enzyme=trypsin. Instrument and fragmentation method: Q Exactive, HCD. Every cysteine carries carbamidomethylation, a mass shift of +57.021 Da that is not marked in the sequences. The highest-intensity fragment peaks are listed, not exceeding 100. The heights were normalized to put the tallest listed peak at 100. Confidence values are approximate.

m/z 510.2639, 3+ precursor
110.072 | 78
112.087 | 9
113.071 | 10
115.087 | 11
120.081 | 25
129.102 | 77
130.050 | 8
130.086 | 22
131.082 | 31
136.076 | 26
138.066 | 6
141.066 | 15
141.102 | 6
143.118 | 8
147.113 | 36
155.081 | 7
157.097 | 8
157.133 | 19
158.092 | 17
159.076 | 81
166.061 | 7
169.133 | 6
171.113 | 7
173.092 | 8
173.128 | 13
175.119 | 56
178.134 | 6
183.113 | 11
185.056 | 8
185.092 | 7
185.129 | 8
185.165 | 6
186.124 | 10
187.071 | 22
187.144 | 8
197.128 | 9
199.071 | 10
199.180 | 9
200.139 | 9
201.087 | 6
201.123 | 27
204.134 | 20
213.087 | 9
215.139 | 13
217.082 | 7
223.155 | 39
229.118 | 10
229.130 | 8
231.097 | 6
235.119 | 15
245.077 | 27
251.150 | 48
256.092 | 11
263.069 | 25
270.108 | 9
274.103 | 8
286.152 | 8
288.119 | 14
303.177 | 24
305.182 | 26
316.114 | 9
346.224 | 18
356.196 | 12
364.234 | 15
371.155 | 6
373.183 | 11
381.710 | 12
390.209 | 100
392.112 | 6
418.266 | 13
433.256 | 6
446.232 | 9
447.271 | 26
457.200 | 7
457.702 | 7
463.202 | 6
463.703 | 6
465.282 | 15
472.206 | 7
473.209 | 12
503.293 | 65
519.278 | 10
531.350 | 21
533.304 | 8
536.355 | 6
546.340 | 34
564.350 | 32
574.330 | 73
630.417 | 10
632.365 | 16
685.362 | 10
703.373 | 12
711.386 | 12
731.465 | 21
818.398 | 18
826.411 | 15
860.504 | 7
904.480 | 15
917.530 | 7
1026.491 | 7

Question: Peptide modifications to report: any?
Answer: Yes. Present: oxidation on M6.

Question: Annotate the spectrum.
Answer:
- 175.119: y1 +R
- 303.177: y3 +GA
- 390.209: y4 +S
- 503.293: y5 +I
- 574.330: y6 +A
- 703.373: y7 +E
- 818.398: y8 +D
- 251.150: b2 +HI
- 364.234: b3 +L
- 465.282: b4 +T
- 564.350: b5 +V
- 711.386: b6 +M[+15.9949]
- 356.196: b6^2
- 826.411: b7 +D
- 1026.491: b9 +EA
- 158.092: y1-17
- 229.130: y2-17
- 286.152: y3-17
- 373.183: y4-17
- 685.362: y7-18
- 346.224: b3-18
- 447.271: b4-18
- 546.340: b5-18
- 223.155: a2
- 536.355: a5
- 157.133: internal-AI-28
- 173.092: internal-EA-28
- 173.128: internal-TV-28
- 183.113: internal-TV-18
- 185.129: internal-AI
- 187.144: internal-LT-28
- 197.128: internal-LT-18
- 201.087: internal-EA
- 201.123: internal-TV
- 215.139: internal-LT
- 217.082: internal-DE-28
- 245.077: internal-DE
- 263.069: internal-M[+15.9949]D
- 316.114: internal-DEA
- 392.112: internal-M[+15.9949]DE
- 110.072: immonium H
- 112.087: immonium R-17

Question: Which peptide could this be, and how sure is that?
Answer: HILTVM[+15.9949]DEAISGAR
Reliability: almost certain, 99%
Competing matches: none found

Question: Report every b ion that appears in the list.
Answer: b2, b3, b4, b5, b6, b7 and b9.

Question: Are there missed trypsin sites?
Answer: Count: 0.